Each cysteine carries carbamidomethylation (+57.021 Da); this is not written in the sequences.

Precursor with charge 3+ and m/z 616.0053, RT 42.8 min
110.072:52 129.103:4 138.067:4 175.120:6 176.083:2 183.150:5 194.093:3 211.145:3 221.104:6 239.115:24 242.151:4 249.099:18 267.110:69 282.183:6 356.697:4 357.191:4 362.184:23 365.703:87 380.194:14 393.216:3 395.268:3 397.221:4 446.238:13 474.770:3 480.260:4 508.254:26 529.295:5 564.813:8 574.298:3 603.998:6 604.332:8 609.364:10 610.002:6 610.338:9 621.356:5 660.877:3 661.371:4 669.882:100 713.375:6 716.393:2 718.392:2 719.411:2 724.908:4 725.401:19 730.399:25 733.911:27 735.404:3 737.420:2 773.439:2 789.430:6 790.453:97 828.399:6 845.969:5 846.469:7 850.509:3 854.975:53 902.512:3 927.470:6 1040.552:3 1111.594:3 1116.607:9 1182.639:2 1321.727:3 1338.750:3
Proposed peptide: HELQPLAIVDQRPSSR
Conf.: confident
Mods: none; Chemical formula: C79H132N26O25; Calculated monoisotopic mass: 1844.9857 Da; Mass error: +4.5 ppm; Backbone bonds with an ion: 11 of 15; Source protein: Gap junction alpha-1 protein (GJA1, P17302); Residues: 351-366; Organism: Homo sapiens; Observed mass: 1844.994 Da; Order not fixed by the main ion series: V9-D10, Q11-R12, P13-S15
Peaks accounted for:
110.072 52 Imm-H
129.103 4 n/a
138.067 4 n/a
175.120 6 y1
176.083 2 n/a
183.150 5 internal PL-CO
194.093 3 n/a
211.145 3 internal PL
221.104 6 n/a
239.115 24 a2
242.151 4 internal LQ
249.099 18 b2-H2O
267.110 69 b2
282.183 6 internal PLA
356.697 4 y6-H2O^2
357.191 4 y6-NH3^2
362.184 23 b3-H2O
365.703 87 y6^2
380.194 14 b3
393.216 3 n/a
395.268 3 internal PLAI
397.221 4 n/a
446.238 13 y4
474.770 3 n/a
480.260 4 a4
508.254 26 b4
529.295 5 y9^2
564.813 8 y10^2
574.298 3 n/a
603.998 6 n/a
604.332 8 n/a
609.364 10 internal PLAIVD
610.002 6 parent-H2O^3
610.338 9 parent-H2O^3 13C
621.356 5 y11^2
660.877 3 y12-H2O^2
661.371 4 y12-NH3^2
669.882 100 y12^2
713.375 6 y6-NH3
716.393 2 n/a
718.392 2 b6
719.411 2 n/a
724.908 4 y13-H2O^2
725.401 19 y13-NH3^2
730.399 25 y6
733.911 27 y13^2
735.404 3 n/a
737.420 2 n/a
773.439 2 n/a
789.430 6 b7
790.453 97 y14^2
828.399 6 y7-NH3
845.969 5 y15-H2O^2
846.469 7 y15-NH3^2
850.509 3 n/a
854.975 53 y15^2
902.512 3 b8
927.470 6 y8-NH3
1040.552 3 y9-NH3
1111.594 3 y10-NH3
1116.607 9 b10
1182.639 2 n/a
1321.727 3 y12-NH3
1338.750 3 y12

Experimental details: The sample comes from Homo sapiens. Fragmentation type: HCD.